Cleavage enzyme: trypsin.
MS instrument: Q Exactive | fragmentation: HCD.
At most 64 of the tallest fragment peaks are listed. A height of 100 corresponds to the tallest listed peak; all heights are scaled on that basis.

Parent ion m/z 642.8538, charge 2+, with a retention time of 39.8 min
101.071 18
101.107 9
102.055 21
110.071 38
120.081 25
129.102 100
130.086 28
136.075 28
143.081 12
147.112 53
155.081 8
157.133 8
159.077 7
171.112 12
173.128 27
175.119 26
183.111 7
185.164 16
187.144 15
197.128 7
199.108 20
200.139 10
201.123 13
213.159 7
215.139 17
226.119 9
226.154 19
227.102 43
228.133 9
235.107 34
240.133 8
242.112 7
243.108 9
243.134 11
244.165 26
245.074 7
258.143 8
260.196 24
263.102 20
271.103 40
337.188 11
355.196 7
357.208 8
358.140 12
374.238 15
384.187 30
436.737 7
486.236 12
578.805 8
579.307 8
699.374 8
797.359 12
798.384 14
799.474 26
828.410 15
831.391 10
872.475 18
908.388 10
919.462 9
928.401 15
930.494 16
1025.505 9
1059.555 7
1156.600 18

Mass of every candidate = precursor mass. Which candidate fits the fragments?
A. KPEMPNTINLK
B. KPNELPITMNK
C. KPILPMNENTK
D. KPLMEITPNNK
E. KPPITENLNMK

Pick A, KPEMPNTINLK.

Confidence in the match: 0.99
Fragment annotation:
147.112 y1
260.196 y2
374.238 y3
799.474 y7
930.494 y8
1059.555 y9
1156.600 y10
578.805 y10++
226.154 b2
355.196 b3
486.236 b4
798.384 b7
1025.505 b9
129.102 y1-H2O
130.086 y1-NH3
357.208 y3-NH3
337.188 b3-H2O
101.107 a1
358.140 internal PEM
102.055 immonium E
579.307 y10++ isotope